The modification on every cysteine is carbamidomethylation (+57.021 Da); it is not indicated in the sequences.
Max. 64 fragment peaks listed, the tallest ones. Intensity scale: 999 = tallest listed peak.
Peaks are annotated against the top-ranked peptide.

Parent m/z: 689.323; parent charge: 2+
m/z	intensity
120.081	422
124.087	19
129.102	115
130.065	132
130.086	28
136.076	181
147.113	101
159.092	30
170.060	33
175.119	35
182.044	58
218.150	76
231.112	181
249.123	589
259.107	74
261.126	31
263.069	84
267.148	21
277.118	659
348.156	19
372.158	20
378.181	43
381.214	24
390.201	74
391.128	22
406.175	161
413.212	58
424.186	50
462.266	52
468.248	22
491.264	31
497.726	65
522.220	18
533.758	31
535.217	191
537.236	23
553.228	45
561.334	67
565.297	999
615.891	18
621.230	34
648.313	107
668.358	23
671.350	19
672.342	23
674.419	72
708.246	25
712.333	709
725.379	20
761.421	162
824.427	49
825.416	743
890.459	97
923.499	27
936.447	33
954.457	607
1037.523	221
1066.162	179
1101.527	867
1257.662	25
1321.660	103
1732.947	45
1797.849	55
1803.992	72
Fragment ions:
ion	m/z
y1 +K	147.11
y2 +A	218.15
y3 +Y	381.21
y4 +S	468.25
y5 +P	565.30
y6 +M[Oxidation]	712.33
y7 +I	825.42
y7^2	413.21
y8 +E	954.46
y9 +F	1101.53
b2 +EF	277.12
b3 +F	424.19
b4 +E	553.23
y1-18	129.10
y1-17	130.09
y6-17^2	348.16
y7-64	761.42
y8-64	890.46
y8-18	936.45
y9-64	1037.52
b2-18	259.11
b3-18	406.18
b4-18	535.22
a2	249.12
int(IM[Oxidation])	261.13
int(FEI)	390.20
int(FEIM[Oxidation])	537.24
F immonium	120.08
Y immonium	136.08
Top candidate: EFFEIM[Oxidation]PSYAK (confidence 99%)
PTMs: oxidation on M6 | Chemical formula: C65H92N12O19S | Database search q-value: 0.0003 | From protein: Propionyl-CoA carboxylase beta chain, mitochondrial (Pccb, Q99MN9) | Location: 330-340 | Measured neutral mass: 1376.631 Da

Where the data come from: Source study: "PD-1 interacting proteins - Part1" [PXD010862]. The sample originates from Mus musculus. Experimental condition: material: CD4+ effector T cells; extract: Strep-Tactin affinity purification of PD-1 complexes. Digested with trypsin. Spectra were acquired on Orbitrap Fusion Lumos. Where isotope peaks gave a fragment's charge, it was converted to its singly charged m/z.